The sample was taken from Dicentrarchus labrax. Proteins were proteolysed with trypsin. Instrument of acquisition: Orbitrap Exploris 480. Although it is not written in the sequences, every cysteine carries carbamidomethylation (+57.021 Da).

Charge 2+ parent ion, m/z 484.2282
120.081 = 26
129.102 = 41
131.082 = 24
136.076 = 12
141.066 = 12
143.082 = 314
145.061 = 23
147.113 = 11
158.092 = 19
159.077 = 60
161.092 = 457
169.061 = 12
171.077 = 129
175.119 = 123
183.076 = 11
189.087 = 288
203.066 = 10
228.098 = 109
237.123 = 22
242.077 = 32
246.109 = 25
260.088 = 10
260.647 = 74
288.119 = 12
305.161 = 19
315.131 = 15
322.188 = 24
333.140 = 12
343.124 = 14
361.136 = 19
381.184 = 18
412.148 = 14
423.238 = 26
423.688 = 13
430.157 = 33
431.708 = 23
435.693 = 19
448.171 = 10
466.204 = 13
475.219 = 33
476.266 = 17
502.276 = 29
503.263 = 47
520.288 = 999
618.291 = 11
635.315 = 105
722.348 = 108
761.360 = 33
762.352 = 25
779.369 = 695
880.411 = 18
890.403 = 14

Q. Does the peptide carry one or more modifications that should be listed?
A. None to report.

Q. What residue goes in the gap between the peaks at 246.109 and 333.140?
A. The spacing comes out at 87.031. That corresponds to serine (S), residue mass 87.032.

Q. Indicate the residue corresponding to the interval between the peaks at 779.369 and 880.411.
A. Peak-to-peak difference 101.042; matches threonine (T), residue mass 101.048.

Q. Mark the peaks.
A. 175.119 -> y1 +R; 322.188 -> y2 +F; 423.238 -> y3 +T; 520.288 -> y4 +P; 260.647 -> y4²⁺; 635.315 -> y5 +D; 722.348 -> y6 +S; 779.369 -> y7 +G; 880.411 -> y8 +T; 189.087 -> b2 +ST; 246.109 -> b3 +G; 333.140 -> b4 +S; 448.171 -> b5 +D; 158.092 -> y1-NH3; 305.161 -> y2-NH3; 502.276 -> y4-H2O; 503.263 -> y4-NH3; 618.291 -> y5-NH3; 761.360 -> y7-H2O; 381.184 -> y7-H2O²⁺; 431.708 -> y8-H2O²⁺; 171.077 -> b2-H2O; 228.098 -> b3-H2O; 315.131 -> b4-H2O; 430.157 -> b5-H2O; 161.092 -> a2; 475.219 -> prec-H2O²⁺; 131.082 -> int. TG-CO; 141.066 -> int. TG-H2O; 145.061 -> int. GS; 159.077 -> int. TG; 203.066 -> int. SD; 242.077 -> int. GSD-H2O; 260.088 -> int. GSD; 361.136 -> int. TGSD; 120.081 -> imm F

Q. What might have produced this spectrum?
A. STGSDPTFR
Probability correct: 99%
Other possibilities: none

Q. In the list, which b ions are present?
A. b2, b3, b4 and b5.

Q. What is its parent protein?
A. Serotransferrin (A0A8C4EL87), residues 649 to 657; it is shared, with other genes numbering 6.

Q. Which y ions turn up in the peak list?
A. y1, y2, y3, y4, y5, y6, y7 and y8.